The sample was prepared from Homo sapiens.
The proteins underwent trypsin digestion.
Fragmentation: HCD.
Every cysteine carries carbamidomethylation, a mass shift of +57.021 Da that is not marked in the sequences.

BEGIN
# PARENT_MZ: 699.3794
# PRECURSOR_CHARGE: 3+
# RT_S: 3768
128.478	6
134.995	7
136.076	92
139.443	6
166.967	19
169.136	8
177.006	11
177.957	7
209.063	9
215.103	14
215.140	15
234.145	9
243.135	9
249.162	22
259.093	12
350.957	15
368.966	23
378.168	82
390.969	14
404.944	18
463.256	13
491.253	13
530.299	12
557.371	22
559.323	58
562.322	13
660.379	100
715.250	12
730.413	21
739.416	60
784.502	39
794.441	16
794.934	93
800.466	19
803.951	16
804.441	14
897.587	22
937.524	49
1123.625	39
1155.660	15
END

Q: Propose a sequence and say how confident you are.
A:
  VDYIQGTPVSVHLQPSLSR [secure, 99%]

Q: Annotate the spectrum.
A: 136.076 [imm(Y)]; 215.103 [b2]; 378.168 [b3]; 463.256 [a4]; 491.253 [b4]; 559.323 [y5]; 562.322 [y10(2+)]; 660.379 [y12(2+)]; 730.413 [y14-H2O(2+)]; 739.416 [y14(2+)]; 794.441 [y15-H2O(2+)]; 794.934 [y15-NH3(2+)]; 800.466 [y7]; 937.524 [y8]; 1123.625 [y10]

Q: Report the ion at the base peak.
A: The ion y12(2+) accounts for m/z 660.379: the last 12 residues (PVSVHLQPSLSR), charge 2+.

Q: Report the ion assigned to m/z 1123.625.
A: m/z 1123.625, ion y10, the last 10 residues (SVHLQPSLSR), charge 1+.

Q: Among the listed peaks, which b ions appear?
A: b2, b3 and b4.